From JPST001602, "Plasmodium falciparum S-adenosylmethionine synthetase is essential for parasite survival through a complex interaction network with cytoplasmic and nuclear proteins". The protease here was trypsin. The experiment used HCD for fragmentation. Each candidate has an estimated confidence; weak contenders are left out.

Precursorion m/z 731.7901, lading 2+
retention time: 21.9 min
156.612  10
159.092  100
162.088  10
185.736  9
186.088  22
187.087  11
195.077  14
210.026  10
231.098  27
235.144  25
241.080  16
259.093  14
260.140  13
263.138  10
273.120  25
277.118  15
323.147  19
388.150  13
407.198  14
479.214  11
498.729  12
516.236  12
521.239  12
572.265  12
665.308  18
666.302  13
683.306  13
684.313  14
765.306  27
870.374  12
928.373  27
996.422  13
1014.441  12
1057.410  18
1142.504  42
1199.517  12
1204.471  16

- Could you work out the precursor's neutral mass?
  Neutral mass: 1461.566 Da; formula: (m/z − 1.00728) × 2.

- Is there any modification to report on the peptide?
  No modification to report.

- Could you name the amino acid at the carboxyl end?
  K = lysine.

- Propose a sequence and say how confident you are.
  EEFEYDENMEK
Estimated probability: 0.99

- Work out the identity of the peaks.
  a2 231.098
b2-H2O 241.080
b2 259.093
b3-H2O 388.150
y3 407.198
y4 521.239
y6 765.306
y7 928.373
y8 1057.410
y9 1204.471

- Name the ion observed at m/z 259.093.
  The peak at m/z 259.093 is b2: the first 2 residues (EE), charge 1+.

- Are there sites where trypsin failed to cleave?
  Zero missed sites.

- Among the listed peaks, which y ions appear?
  y3, y4, y6, y7, y8 and y9.

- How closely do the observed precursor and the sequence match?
  theoretical_mz=731.7876; error=+3.5 ppm.